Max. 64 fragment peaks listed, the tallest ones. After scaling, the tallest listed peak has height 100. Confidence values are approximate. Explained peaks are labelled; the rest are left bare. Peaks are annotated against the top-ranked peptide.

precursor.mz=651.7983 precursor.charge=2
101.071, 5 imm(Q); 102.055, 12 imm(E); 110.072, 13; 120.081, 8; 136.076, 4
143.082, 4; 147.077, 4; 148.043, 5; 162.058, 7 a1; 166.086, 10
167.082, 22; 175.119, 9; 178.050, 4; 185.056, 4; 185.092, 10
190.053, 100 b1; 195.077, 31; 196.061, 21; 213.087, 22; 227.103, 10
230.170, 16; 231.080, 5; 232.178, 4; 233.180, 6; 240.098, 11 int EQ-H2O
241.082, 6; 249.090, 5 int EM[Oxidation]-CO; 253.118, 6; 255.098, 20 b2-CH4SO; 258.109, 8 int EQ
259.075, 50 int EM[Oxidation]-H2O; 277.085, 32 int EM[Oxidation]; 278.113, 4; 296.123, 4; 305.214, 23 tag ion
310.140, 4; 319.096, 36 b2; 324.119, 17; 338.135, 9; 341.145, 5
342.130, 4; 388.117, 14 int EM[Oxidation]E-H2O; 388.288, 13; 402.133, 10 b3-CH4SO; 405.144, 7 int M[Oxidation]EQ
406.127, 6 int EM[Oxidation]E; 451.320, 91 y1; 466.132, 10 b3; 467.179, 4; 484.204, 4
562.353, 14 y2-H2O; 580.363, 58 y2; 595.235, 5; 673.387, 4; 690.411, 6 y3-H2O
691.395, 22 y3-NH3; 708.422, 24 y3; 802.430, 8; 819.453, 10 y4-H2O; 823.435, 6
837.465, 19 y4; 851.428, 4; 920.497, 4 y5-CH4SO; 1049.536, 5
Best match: [Acetyl]-M[Oxidation]EM[Oxidation]EQEK[TMTpro]
Confidence: high
Alternatives: -
Mass error: +1.3 ppm
Matched intensity: 65%
Observed mass: 1301.582 Da

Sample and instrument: The biological source of the sample is Homo sapiens. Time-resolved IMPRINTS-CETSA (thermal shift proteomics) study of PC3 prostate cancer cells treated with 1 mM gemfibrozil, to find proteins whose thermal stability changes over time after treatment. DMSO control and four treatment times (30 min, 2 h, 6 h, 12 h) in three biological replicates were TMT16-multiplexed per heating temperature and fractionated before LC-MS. Sample conditions: strain: PC3; fraction: 12. The protein sample was treated with trypsin for digestion. These are HCD spectra acquired on Q Exactive.